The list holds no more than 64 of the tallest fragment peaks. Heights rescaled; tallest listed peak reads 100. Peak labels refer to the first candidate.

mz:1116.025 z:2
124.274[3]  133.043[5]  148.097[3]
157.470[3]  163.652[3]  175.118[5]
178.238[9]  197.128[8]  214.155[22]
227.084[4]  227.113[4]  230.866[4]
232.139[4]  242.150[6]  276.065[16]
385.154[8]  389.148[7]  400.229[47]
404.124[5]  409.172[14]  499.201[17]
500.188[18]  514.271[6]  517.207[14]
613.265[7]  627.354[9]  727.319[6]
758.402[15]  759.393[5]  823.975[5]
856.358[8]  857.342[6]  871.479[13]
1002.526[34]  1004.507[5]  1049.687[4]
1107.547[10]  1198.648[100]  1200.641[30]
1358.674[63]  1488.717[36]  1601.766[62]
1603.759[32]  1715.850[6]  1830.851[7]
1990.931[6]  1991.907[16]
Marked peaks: 175.118 y1+, 232.139 y2+, 400.229 y4+, 514.271 y5+, 627.354 y6+, 758.402 y7+, 871.479 y8+, 1002.526 y9+, 1198.648 y11+, 1358.674 y12+, 1601.766 y14+, 242.150 b2+, 517.207 b4+, 385.154 b3-NH3+, 499.201 b4-H2O+, 500.188 b4-NH3+, 613.265 b5-NH3+, 727.319 b6-NH3+, 856.358 b7-NH3+, 214.155 a2+, 197.128 internal-PV, 276.065 internal-C[Carbamidomethyl]D, 389.148 internal-IC[Carbamidomethyl]D, 404.124 internal-NEC[Carbamidomethyl], 133.043 Imm-C(cam)
Top candidate: QIC[Carbamidomethyl]DINEC[Carbamidomethyl]PVMLMLNPAGR
Confidence in the match: 0.99
Mods: carbamidomethylation on C3 and carbamidomethylation on C8
Molecular formula: C92H155N27O29S4
Monoisotopic mass: 2230.0367 Da
Share of listed intensity explained: 70%
Bonds covered: 13 of 18
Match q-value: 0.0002
Protein: COP9 signalosome complex subunit 6 (LOC113492760, A0A7E5VD89)
Residues: 155-173
Species: Trichoplusia ni
Measured neutral mass: 2230.035 Da
Order taken from the database: Q1-I2, C3-D4, N6-E7, P9-V10, P16-A17

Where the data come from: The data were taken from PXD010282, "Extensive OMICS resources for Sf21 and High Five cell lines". Species in the dataset: Spodoptera frugiperda and Trichoplusia ni. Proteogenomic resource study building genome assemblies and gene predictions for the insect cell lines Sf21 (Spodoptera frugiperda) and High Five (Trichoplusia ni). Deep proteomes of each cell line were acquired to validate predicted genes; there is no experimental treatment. Proteins were cut into peptides with trypsin. Fragment peaks have been charge-reduced to 1+ wherever their charge could be determined.